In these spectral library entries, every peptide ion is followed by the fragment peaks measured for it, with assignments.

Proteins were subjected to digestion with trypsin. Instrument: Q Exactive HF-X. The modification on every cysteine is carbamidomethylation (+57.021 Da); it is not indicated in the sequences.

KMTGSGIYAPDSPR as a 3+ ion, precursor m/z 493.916
101.071 3
102.055 5
110.072 22
112.076 5
117.066 3
119.049 3
119.082 3
120.081 3
129.066 4
129.102 27
130.086 6
136.076 88 Y immonium
141.102 3
147.076 3
147.113 11
173.128 4
175.108 5
175.119 13 y1
185.092 4 internal SP
201.123 26
207.113 6 internal YA-CO
213.087 5 internal PD
216.134 7
235.107 3 internal YA
255.145 7 y2-NH3
257.140 5
260.197 5
272.172 8 y2
285.135 8
286.145 62 y5²⁺
308.663 5
321.664 3 y6²⁺
329.193 8
344.182 3
359.203 41 y3
388.219 3
416.214 5
432.256 8
468.272 3
474.230 25 y4
522.315 5
544.256 3 b6-H2O
554.258 4 y5-NH3
562.265 17 b6
571.283 100 y5
599.351 4
615.336 3
625.327 7
625.826 20
642.320 20 y6
647.354 8 a7
650.408 3
657.339 7 b7-H2O
675.349 47 b7
702.368 6
727.306 3
746.407 5
797.478 3
805.384 14 y7
810.419 4 a8
820.399 5 b8-H2O
838.412 20 b8
849.437 5
909.449 3 b9
Match probability: 99%

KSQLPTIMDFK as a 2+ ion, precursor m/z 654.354
101.071 13 Q immonium
101.108 8 a1
102.055 8
104.053 8 M immonium
110.071 62
120.081 50 F immonium
129.066 7
129.102 100 y1-H2O
130.086 27 y1-NH3
136.075 59
147.112 37 y1
159.091 12
159.112 24
171.112 8
173.128 8
175.119 22
187.108 6
196.144 8
197.128 9
199.108 7 b2-NH3
201.123 8
214.155 7
216.097 11
223.155 23
226.118 9
244.164 8
251.150 27
276.170 6 y2-H2O
294.180 40 y2
312.191 7 internal LPT
326.697 8
329.181 7 internal SQL
390.210 6
409.206 9 y3
418.739 23
427.218 7
428.221 11
429.282 6 a4
444.292 6
457.275 9 b4
515.329 12
525.217 6
540.248 12 y4
558.259 13 internal PTIMD
594.287 8
645.350 6 prec-H2O²⁺
648.334 9
648.663 7
695.344 12
712.436 6
713.436 7
739.420 6
773.391 7
836.472 37
851.431 46 y7
860.423 20
934.441 6
957.508 6
964.520 11 y8
1014.526 14 b9
1047.526 6
1056.574 18
1169.661 6
1179.605 17 y10
Match probability: 99%

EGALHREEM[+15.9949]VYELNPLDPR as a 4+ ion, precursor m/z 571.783
101.071 4
102.055 6 a1
110.071 7 H immonium
120.081 16
129.102 38
130.086 6
136.075 20 Y immonium
147.112 12
173.128 3
175.119 13 y1
183.149 5
185.092 3
185.164 3
201.123 4
213.159 6
215.139 3 internal EL-CO
239.150 4
240.133 6
243.133 3 internal EL
244.165 3
257.160 3
258.108 3 b3
260.196 6
272.171 100 y2
293.112 4 internal YE
299.170 9 y5²⁺
326.170 14 internal PLD
342.201 14
387.198 3 y3
406.159 4
429.227 3
441.271 4
455.286 9
526.234 13 b9-H2O²⁺
535.239 15 b9²⁺
552.772 3
554.344 4
561.771 5
562.853 5
563.348 9
575.768 11 b10-H2O²⁺
584.772 22 b10²⁺
597.334 17 y5
634.306 3
643.302 4
652.307 6
657.800 3
660.339 3
661.340 3
666.304 10 b11²⁺
698.828 3
721.819 7 b12-H2O²⁺
730.826 21 b12²⁺
740.361 3
743.847 3
785.510 3
787.871 4
841.408 6
883.519 4
886.557 15
940.479 4
996.604 4
1014.616 8
1168.536 3 b10
Match probability: 99%